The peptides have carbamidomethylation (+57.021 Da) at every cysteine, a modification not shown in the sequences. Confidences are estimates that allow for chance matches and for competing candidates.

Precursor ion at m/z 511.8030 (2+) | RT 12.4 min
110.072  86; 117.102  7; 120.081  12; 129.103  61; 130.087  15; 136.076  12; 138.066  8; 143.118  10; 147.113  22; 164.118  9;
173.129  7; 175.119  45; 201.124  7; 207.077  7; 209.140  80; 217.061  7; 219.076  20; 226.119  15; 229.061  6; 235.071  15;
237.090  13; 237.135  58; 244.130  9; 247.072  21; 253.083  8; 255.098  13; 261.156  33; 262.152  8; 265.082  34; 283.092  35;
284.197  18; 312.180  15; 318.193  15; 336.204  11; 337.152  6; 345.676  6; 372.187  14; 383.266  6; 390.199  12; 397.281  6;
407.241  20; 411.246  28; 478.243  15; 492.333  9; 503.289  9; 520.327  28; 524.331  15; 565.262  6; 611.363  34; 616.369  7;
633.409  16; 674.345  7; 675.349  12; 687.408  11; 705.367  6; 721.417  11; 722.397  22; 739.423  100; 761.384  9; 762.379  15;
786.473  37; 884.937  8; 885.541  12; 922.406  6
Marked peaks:
y1 147.11
y2 261.16
y3 390.20
y5 616.37
y6 687.41
y7 786.47
y8 885.54
b2 237.14
b3 336.20
b4 407.24
b5 520.33
b6 633.41
y1-18 129.10
y1-17 130.09
y2-17 244.13
y3-18 372.19
b3-18 318.19
a2 209.14
a5 492.33
internal VAL 284.20
internal VVAL 383.27
internal VALI 397.28
Imm-H 110.07
Best match: HVVALIENK
Match confidence: confident, 99%
Molecular formula: C46H79N13O13
Monoisotopic mass: 1021.5920 Da
Error: -0.6 ppm
Matched intensity: 47%
Bonds covered: 8 of 8
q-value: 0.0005
Termini: one end was not made by the enzyme
Order not shown by the fragments: none

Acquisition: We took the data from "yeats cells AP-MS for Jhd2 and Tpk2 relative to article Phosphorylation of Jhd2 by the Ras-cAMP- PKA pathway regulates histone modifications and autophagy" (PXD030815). The sample was taken from Saccharomyces cerevisiae. Sample conditions: material: affinity-purified protein complexes from cell lysate; medium: YPD rich medium; time: grown to OD600 1.0; extract: anti-FLAG or IgG bead affinity purification, on-bead trypsin digest. Digestion enzyme: trypsin. Measured on Q Exactive HF (HCD).